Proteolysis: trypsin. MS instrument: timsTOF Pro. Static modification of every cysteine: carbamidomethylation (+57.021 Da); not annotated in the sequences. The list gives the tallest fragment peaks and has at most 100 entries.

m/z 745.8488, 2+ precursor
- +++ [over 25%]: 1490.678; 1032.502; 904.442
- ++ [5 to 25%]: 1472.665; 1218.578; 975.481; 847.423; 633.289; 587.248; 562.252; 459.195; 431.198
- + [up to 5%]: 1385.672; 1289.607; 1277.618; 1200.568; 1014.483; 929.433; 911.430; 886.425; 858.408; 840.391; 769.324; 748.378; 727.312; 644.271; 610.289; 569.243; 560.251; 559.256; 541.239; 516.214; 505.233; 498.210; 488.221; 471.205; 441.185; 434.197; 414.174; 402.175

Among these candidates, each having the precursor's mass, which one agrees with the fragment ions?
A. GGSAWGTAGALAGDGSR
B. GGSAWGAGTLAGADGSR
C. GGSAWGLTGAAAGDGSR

GGSAWGAGTLAGADGSR, choice B. Series b and y, matched ions: 9 for A, 16 for B and 11 for C.

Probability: 99%
Peak annotations: prec at 1490.678, y(12) at 1032.502, y(10) at 904.442, y(13) at 1218.578, y(7) at 633.289, y(6) at 562.252, y(11) at 975.481, y(9) at 847.423, b(5) at 459.195, b(7) at 587.248, a(5) at 431.198, b(10)-18 at 840.391, b(6) at 516.214, b(11) at 929.433, b(10) at 858.408, b(8) at 644.271, b(7)-18 at 569.243, a(7) at 559.256, b(9)-18 at 727.312, y(4) at 434.197, y(14) at 1289.607, y(12)-18 at 1014.483, a(6) at 488.221, y(13)-18 at 1200.568, y(5) at 505.233, b(5)-18 at 441.185, b(11)-18 at 911.430, int GSAW at 402.175, y(10)-18 at 886.425, b(6)-18 at 498.210